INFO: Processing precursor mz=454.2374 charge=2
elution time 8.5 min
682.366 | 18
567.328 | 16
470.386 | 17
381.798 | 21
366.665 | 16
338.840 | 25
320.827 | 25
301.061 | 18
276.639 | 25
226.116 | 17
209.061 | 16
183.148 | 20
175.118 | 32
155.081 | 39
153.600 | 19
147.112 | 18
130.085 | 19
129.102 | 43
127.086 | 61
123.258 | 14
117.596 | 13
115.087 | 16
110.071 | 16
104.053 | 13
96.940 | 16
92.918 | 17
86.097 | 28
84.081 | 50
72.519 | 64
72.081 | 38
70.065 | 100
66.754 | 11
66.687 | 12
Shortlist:
- GPADIHAAR | probable, 95%
PTMs: none
Formula: C38H62N14O12
Monoisotopic mass: 906.4672 Da
Error: -7.6 ppm
Explained intensity: 37%
Cleavages seen: 4 of 8
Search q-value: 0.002
Species: Nitrospira moscoviensis
Precursor neutral mass: 906.460 Da
Peaks accounted for:
| m/z | ion |
|---|---|
| 70.065 | Imm-P |
| 127.086 | a2 |
| 155.081 | b2 |
| 175.118 | y1 |
| 86.097 | Imm-L/I |
| 682.366 | y6 |
| 226.116 | b3 |
| 110.071 | Imm-H |
| 567.328 | y5 |

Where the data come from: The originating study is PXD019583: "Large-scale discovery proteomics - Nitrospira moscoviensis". Sampled organism(s): Nitrospira moscoviensis. The sample: run type: fraction series; strain: M-1; genome: NZ_CP011801.1; material: cells; medium: NOB mineral salts medium with nitrite; setting: membrane bioreactor, steady state; extract: soluble protein fraction, high pH reversed-phase fractionated; fraction: high pH fraction 2. The sample was digested using trypsin. The instrument used was Q Exactive.